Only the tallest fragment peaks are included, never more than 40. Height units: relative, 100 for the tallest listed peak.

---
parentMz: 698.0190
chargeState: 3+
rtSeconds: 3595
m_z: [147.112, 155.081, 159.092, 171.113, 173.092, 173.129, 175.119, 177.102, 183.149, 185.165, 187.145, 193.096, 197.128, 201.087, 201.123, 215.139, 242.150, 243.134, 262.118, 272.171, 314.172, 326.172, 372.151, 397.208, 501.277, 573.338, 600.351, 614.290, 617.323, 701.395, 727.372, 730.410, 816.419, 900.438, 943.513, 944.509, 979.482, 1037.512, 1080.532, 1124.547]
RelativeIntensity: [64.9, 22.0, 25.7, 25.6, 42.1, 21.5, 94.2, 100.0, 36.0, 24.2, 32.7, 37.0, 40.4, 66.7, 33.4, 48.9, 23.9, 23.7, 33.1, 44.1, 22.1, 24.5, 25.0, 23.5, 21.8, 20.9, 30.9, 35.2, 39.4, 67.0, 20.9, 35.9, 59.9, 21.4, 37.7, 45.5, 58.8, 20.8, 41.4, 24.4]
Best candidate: [+57.0215]-GKENQLQLSC[+57.0215]FINQEVK (35%)
Assignments:
- 147.112: y1
- 614.290: b5
- 617.323: y5
- 727.372: b6
- 730.410: y6
- 1037.512: y8
- 1124.547: y9

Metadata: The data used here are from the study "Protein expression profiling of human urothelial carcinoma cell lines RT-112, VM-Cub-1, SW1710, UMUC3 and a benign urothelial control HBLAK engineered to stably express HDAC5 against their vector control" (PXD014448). Origin (species): Homo sapiens. The peptides come from proteins digested with trypsin. The instrument was Q Exactive, and the fragmentation method was HCD.